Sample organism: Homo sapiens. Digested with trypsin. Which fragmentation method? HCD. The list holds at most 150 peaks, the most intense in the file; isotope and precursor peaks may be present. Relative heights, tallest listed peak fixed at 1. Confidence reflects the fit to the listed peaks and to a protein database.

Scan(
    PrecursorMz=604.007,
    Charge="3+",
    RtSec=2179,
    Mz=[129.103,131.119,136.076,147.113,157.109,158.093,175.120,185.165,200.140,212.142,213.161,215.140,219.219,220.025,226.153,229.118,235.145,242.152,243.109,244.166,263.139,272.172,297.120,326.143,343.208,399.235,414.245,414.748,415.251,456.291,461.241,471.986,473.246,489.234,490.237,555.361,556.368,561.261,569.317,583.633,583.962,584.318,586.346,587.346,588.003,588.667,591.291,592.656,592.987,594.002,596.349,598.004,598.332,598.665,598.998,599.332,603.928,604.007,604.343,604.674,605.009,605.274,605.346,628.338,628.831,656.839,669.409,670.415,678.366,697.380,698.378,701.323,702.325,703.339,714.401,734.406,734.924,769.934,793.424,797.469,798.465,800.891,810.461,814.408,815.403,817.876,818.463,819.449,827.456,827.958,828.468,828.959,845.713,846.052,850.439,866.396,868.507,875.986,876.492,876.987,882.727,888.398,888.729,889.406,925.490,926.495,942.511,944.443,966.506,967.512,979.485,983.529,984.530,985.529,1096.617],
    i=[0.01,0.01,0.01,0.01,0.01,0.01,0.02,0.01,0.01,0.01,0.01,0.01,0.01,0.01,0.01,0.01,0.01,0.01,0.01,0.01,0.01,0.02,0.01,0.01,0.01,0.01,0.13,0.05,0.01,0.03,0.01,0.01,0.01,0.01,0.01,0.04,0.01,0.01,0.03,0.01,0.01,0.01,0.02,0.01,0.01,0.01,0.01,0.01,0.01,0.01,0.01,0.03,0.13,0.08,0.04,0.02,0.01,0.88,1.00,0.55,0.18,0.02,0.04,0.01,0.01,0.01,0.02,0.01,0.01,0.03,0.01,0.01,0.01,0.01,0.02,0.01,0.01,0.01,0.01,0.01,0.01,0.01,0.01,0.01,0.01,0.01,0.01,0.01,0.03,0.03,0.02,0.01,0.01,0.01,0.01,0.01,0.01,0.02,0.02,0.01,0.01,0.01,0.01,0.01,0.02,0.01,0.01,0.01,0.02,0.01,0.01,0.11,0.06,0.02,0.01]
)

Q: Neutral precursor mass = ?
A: The neutral mass is 1808.999 Da, from (m/z − 1.00728) × 3.

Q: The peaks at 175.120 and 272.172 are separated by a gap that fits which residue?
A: Observed 97.052, residue mass 97.053, matched to proline (P).

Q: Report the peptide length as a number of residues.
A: A total of 16 residues.

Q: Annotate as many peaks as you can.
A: {"175.120": "y1", "272.172": "y2", "586.346": "y5", "714.401": "y6", "414.245": "y7^2", "942.511": "y8", "628.338": "y11^2", "734.406": "y13^2", "827.456": "y15^2", "343.208": "b3", "456.291": "b4", "555.361": "b5", "669.409": "b6", "797.469": "b7", "399.235": "b7^2", "868.507": "b8", "983.529": "b9", "1096.617": "b10", "769.934": "b14^2", "818.463": "b15^2", "157.109": "y1-H2O", "158.093": "y1-NH3", "569.317": "y5-NH3", "697.380": "y6-NH3", "810.461": "y7-NH3", "925.490": "y8-NH3", "966.506": "b9-NH3", "598.004": "prec-H2O^3", "598.332": "prec-NH3^3", "604.007": "prec^3", "185.165": "internal VL-CO", "213.161": "internal VL", "229.118": "internal DL", "242.152": "internal LQ", "243.109": "internal NQ", "414.748": "y7^2 iso1", "415.251": "y7^2 iso2", "556.368": "b5 iso1", "587.346": "y5 iso1", "598.665": "prec-NH3^3 iso1", "598.998": "prec-NH3^3 iso2", "599.332": "prec-NH3^3 iso3", "604.343": "prec^3 iso1", "604.674": "prec^3 iso2", "605.009": "prec^3 iso3", "670.415": "b6 iso1", "698.378": "y6-NH3 iso1", "798.465": "b7 iso1", "827.958": "y15^2 iso1", "828.468": "y15^2 iso2", "926.495": "y8-NH3 iso1", "967.512": "b9-NH3 iso1", "984.530": "b9 iso1", "985.529": "b9 iso2"}

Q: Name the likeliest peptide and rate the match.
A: RSVLVNQADLQSARPR
ID confidence: 99%

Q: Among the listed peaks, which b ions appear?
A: b3, b4, b5, b6, b7, b8, b9, b10, b14 and b15.

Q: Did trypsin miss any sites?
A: 1 found, after R1.

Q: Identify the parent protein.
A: Protein naked cuticle homolog 1 (NKD1, Q969G9), residues 196 to 211.

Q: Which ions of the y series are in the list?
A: y1, y2, y5, y6, y7, y8, y11, y13 and y15.